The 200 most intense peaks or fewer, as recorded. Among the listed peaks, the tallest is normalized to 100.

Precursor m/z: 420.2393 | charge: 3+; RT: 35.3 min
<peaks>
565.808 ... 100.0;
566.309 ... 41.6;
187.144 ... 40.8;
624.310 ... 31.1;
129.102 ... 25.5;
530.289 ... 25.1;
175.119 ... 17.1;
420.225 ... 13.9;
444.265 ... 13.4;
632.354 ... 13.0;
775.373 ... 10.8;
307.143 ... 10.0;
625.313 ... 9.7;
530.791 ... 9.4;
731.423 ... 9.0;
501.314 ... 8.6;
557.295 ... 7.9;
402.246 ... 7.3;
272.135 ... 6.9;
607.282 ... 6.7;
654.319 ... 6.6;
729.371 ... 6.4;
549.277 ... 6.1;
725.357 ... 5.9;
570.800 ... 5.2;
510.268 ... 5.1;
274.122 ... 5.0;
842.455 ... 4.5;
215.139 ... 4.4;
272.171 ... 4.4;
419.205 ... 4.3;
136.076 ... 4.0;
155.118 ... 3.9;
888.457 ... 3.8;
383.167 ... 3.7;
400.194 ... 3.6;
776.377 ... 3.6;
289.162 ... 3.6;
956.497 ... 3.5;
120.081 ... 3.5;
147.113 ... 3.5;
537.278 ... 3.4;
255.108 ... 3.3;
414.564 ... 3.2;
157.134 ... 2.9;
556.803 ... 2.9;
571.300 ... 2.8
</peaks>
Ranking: {"KAGDRVMVLNR": 0.99}
Modified residues: none
Elemental formula: C52H95N19O15S
Error: -1.2 ppm
Bond coverage: 9 of 10
From protein: Synaptic vesicle membrane protein VAT-1 homolog (VAT1, Q99536)
Location: 129-139
Species: Homo sapiens
Precursor neutral mass: 1257.696 Da
Order not shown by the fragments: G3-D4
Marked peaks: 175.119 y1+, 289.162 y2+, 402.246 y3+, 501.314 y4+, 632.354 y5+, 731.423 y6+, 444.265 y7++, 530.289 y9++, 565.808 y10++, 272.135 y2-NH3+, 556.803 y10-H2O++, 557.295 y10-NH3++, 120.081 b3-H2O++, 414.564 prec-NH3+++, 400.194 int(AGDR), 530.791 y9++ isotope, 566.309 y10++ isotope

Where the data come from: Organism: Homo sapiens. Digestion: trypsin. For these spectra the fragmentation method was HCD.